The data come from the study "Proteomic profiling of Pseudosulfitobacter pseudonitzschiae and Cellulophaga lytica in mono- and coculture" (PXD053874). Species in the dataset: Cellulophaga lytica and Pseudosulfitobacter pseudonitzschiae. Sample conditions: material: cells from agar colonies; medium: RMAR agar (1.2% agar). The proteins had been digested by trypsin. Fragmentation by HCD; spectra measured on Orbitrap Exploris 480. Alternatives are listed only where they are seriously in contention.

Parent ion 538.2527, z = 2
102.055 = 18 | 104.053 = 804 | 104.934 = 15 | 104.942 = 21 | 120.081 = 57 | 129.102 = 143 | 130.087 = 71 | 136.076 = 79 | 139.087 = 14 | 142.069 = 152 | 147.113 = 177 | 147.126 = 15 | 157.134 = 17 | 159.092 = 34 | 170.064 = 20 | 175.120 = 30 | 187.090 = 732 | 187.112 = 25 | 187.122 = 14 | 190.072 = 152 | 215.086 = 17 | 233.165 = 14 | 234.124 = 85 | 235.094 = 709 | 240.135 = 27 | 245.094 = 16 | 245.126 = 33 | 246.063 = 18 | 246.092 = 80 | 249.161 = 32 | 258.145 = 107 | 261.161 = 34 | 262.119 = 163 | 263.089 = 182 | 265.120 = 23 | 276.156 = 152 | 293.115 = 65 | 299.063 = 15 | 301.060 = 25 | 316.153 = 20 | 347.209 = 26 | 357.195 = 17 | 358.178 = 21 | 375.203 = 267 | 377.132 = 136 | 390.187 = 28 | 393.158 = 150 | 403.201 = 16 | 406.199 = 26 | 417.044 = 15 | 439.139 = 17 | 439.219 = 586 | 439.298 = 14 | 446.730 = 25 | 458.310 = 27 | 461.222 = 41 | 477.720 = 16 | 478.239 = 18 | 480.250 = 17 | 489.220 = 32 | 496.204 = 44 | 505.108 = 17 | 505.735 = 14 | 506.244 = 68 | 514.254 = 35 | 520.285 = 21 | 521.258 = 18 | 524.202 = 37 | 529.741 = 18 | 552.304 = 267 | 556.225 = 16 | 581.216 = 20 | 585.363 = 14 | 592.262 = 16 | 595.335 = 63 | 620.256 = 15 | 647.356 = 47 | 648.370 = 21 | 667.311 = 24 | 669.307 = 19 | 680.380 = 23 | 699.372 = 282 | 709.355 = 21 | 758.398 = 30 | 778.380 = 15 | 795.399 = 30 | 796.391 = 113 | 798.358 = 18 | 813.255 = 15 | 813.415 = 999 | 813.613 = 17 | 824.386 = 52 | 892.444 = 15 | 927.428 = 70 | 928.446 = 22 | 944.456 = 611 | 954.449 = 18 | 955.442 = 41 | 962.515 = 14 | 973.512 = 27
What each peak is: y1 +K 147.113 | y2 +E 276.156 | y3 +Y 439.219 | y4 +I 552.304 | y5 +F 699.372 | y6 +N 813.415 | y7 +M 944.456 | b2 +MM 263.089 | b3 +N 377.132 | b4 +F 524.202 | y1-H2O 129.102 | y1-NH3 130.087 | y2-H2O 258.145 | y6-H2O 795.399 | y6-NH3 796.391 | y7-NH3 927.428 | b5-NH3 620.256 | a2 235.094 | a4 496.204 | p-NH3 2+ 529.741 | internal FI-CO 233.165 | internal NF-CO 234.124 | internal MN 246.092 | internal FI 261.161 | internal NF 262.119 | internal YE-CO 265.120 | internal YE 293.115 | internal NFI 375.203 | internal MNF 393.158 | internal IYE 406.199 | internal MNFI 506.244 | Imm-E 102.055 | Imm-M 104.053 | Imm-F 120.081 | Imm-Y 136.076
Best match: MMNFIYEK
ID confidence: 0.99
Mass error: +2.8 ppm
Backbone bonds with an ion: 7 of 7
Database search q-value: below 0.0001
Protein: Nucleotide sugar dehydrogenase (Celly_2630, F0R9V2)
Protein positions: 129-136
Species: Cellulophaga lytica
Observed mass: 1074.491 Da